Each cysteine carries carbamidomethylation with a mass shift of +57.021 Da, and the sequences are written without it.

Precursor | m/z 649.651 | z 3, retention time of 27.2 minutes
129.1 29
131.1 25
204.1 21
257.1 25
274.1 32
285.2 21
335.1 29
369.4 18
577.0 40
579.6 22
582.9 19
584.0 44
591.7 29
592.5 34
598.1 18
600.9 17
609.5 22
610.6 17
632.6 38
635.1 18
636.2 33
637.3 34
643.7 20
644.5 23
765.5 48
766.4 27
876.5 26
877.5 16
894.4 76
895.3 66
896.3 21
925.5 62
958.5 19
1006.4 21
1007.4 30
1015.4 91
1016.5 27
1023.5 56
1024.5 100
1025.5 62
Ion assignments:
m/z 204.1: y2
m/z 765.5: y7
m/z 894.4: y8
m/z 609.5: b5
m/z 925.5: b8
m/z 582.9: b10-H2O^2+
m/z 129.1: a1 or y1-H2O
m/z 766.4: y7 iso1
Assignment: RPLLENSDKESSEEEGK (99%)
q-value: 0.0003 | Measured neutral mass: 1945.931 Da

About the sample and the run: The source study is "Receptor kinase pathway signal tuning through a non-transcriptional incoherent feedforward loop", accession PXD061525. The sample was taken from Arabidopsis thaliana. Sample conditions: treatment: CLE45 peptide; material: roots; dose: 20 nM; time: 3 h treatment; extract: anti-GFP immunoprecipitate, gel lane 15-250 kDa. Proteins were cut into peptides with trypsin. Acquisition was done on Orbitrap Fusion. Fragment tolerance: 0.5 m/z.